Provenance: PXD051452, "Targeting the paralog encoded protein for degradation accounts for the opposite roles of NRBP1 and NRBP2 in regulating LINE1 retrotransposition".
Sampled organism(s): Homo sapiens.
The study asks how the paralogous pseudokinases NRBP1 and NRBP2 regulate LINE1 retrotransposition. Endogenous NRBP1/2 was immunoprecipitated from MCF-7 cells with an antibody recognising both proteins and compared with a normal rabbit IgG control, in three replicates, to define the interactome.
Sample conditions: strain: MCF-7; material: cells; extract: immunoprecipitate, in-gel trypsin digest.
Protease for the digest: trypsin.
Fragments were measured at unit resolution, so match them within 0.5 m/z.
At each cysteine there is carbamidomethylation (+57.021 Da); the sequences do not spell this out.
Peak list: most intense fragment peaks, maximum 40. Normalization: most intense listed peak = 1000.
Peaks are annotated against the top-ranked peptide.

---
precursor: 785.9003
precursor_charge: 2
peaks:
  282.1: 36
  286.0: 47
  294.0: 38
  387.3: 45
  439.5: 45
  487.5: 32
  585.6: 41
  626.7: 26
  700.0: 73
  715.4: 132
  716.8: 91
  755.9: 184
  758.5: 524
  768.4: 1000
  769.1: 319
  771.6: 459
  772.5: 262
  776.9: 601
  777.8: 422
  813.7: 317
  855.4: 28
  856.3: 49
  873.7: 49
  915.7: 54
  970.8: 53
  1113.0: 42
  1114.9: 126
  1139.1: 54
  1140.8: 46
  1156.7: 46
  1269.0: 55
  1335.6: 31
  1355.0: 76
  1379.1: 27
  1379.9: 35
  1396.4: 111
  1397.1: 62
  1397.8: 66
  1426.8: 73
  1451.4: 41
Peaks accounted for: 758.5 -> y6; 873.7 -> y7 +D; 1114.9 -> y10 +AAV; 813.7 -> b7; 1140.8 -> b10 +AQQ; 1269.0 -> b11 +Q; 1397.1 -> b12 +K; 1355.0 -> y12-18; 439.5 -> b3-18; 1379.1 -> b12-18; 1379.9 -> b12-17; 776.9 -> prec-18^2
ID: (ac)-REEAAVDAQQQKR (prob. 70%); else another sequence or form (prob. 30%)
Observed mass: 1569.786 Da